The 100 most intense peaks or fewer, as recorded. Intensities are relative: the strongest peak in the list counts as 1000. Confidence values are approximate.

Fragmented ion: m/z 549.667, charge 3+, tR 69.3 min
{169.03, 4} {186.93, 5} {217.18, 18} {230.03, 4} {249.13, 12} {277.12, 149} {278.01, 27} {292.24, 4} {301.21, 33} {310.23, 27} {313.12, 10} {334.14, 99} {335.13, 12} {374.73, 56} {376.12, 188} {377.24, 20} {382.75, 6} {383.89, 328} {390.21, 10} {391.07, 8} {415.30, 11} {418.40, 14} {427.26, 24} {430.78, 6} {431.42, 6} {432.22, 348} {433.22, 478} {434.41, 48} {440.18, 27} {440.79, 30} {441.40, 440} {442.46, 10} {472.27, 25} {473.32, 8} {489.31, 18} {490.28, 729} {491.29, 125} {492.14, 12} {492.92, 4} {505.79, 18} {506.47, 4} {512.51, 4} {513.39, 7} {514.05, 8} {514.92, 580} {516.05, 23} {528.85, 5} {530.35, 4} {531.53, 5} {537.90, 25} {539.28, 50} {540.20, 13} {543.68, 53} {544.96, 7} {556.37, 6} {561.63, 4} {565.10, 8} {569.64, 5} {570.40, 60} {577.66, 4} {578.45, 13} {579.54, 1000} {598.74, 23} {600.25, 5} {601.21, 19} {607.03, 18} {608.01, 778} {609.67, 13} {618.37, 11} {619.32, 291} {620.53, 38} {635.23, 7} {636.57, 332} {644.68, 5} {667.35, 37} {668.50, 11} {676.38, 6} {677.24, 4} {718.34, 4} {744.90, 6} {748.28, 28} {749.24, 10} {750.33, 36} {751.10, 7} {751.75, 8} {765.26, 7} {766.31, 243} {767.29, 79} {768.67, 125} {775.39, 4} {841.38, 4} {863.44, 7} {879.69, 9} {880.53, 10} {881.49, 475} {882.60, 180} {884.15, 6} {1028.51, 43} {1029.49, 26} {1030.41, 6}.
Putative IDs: {"[+229.1629]-PLVQTIFEGGK[+229.1629]": "99%"}
Modified residues: a TMT 6/10/11-plex tag on the N-terminus and a TMT 6/10/11-plex tag on K11
Share of listed intensity explained: 88%
Backbone bonds with an ion: 7 of 10
Protein: Kinesin-like protein KIF2C (KIF2C, Q99661)
Location: 331-341
Protein's organism: Homo sapiens
Precursor neutral mass: 1645.979 Da
Residues the ladder does not order: P1-V3, T5-I6
Annotated peaks: 376.12 -> y1, 433.22 -> y2, 490.28 -> y3, 619.32 -> y4, 310.23 -> y4++, 766.31 -> y5, 383.89 -> y5++, 539.28 -> b3, 667.35 -> b4, 334.14 -> b4++, 881.49 -> b6, 441.40 -> b6++, 1028.51 -> b7, 514.92 -> b7++, 579.54 -> b8++, 608.01 -> b9++, 636.57 -> b10++, 472.27 -> y3-H2O, 374.73 -> y5-H2O++, 750.33 -> b5-H2O, 432.22 -> b6-H2O++, 570.40 -> b8-H2O++, 598.74 -> b9-H2O++, 543.68 -> prec-H2O+++, 377.24 -> y1 13C, 434.41 -> y2 13C, 473.32 -> y3-H2O 13C, 491.29 -> y3 13C, 540.20 -> b3 13C, 668.50 -> b4 13C, 767.29 -> y5 13C, 882.60 -> b6 13C, 1029.49 -> b7 13C

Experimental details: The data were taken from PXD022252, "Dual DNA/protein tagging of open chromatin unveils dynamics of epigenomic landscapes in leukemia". This sample is of Homo sapiens origin. Digestion protease: trypsin. Spectra from LTQ Orbitrap, fragmentation method CID. Fragment masses are of low resolution, good to about 0.5 m/z.